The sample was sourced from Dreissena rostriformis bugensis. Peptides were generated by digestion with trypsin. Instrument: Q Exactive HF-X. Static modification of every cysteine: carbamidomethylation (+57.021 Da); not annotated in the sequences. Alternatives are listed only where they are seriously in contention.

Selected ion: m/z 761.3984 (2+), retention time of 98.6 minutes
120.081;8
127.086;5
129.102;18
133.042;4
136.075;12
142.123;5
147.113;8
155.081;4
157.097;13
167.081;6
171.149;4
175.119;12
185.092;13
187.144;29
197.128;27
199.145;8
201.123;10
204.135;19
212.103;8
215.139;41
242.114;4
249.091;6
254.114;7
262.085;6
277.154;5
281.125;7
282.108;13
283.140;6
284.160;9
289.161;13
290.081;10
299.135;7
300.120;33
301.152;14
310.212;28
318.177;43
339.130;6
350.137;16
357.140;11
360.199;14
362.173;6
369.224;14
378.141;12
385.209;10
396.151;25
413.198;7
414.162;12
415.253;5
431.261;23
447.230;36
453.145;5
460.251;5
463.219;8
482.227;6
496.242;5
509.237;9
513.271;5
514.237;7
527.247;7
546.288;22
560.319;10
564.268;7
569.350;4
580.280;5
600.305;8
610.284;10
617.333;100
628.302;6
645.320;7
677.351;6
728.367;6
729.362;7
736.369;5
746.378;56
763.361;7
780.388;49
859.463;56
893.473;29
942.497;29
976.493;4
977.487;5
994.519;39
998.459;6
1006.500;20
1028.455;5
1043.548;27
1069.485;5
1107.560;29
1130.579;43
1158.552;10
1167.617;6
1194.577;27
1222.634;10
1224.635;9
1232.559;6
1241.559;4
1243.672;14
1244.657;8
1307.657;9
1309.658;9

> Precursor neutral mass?
1520.782 Da, calculated as (m/z − 1.00728) × 2.

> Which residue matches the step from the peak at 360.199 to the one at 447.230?
The distance between the peaks is 87.031, which fits the residue mass of serine (S), 87.032.

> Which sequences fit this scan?
LTLSTM(ox)LEGLSAGGR
Match confidence: 0.99

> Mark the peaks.
| m/z | ion |
|---|---|
| 617.33 | y7 |
| 746.38 | y8 |
| 859.46 | y9 |
| 1130.58 | y12-CH4SO |
| 215.14 | b2 |
| 447.23 | y5 |
| 187.14 | a2 |
| 942.50 | y10-CH4SO |
| 310.21 | b3-H2O |
| 1194.58 | y12 |
| 197.13 | b2-H2O |
| 1043.55 | y11-CH4SO |
| 1006.50 | y10 |
| 360.20 | y4 |
| 289.16 | y3 |
| 175.12 | y1 |
| 560.32 | y6 |
| 1307.66 | y13 |
| 600.31 | y7-NH3 |
| 645.32 | b6-H2O |
| 728.37 | y8-H2O |
| 362.17 | internal TM(ox)L |
| 415.25 | b4 |
Probable co-eluting peptide: CEYAFDFETPSR [z=2] - b2 290.08, b3 453.15, y4 460.25, y8 998.46, y10 1232.56